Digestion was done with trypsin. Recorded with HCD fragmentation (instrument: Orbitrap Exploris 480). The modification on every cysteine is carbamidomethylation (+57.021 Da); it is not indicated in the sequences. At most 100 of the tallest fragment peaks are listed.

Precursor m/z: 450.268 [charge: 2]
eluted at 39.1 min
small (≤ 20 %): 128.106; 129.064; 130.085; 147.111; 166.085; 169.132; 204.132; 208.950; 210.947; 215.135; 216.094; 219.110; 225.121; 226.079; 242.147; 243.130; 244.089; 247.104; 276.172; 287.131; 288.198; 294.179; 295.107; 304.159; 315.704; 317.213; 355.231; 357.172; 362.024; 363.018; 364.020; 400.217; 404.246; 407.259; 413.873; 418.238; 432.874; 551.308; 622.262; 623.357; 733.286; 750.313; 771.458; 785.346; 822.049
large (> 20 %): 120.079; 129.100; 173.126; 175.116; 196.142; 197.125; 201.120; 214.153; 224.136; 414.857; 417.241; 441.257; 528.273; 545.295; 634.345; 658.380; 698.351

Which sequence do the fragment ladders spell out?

The precursor appears at m/z 450.268 with charge 2+; its neutral mass is 898.521 Da.

The y ladder begins at 19.018 (water plus a proton) and is read from the C-terminus:
y1 175.116: +156.098 = R
y2 304.159: +129.043 = E
y3 417.241: +113.082 = L/I
y4 545.295: +128.054 = Q
y5 658.380: +113.085 = L/I
y6 771.458: +113.078 = L/I
What remains between the final y ion and the whole peptide (MH+)? 128.07 = Q

b ions, from the N-terminus, starting at a proton (1.007):
b2 242.147: +241.140 = maybe L/I + Q; order not shown
b3 355.231: +113.084 = L/I

The spectrum is assigned to QLLQLER, calculated mass 898.524 Da. The masses do not tell L from I, so that choice is not read from the ladders.

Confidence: 99%
Peak assignments: y1 (175.12), a2 (214.15), b2-H2O (224.14), b2-NH3 (225.12), b2 (242.15), y2-NH3 (287.13), y2 (304.16), b3 (355.23), y3-NH3 (400.22), y3 (417.24), prec-H2O^2+ (441.26), y4-NH3 (528.27), y4 (545.30), y5 (658.38), y6 (771.46)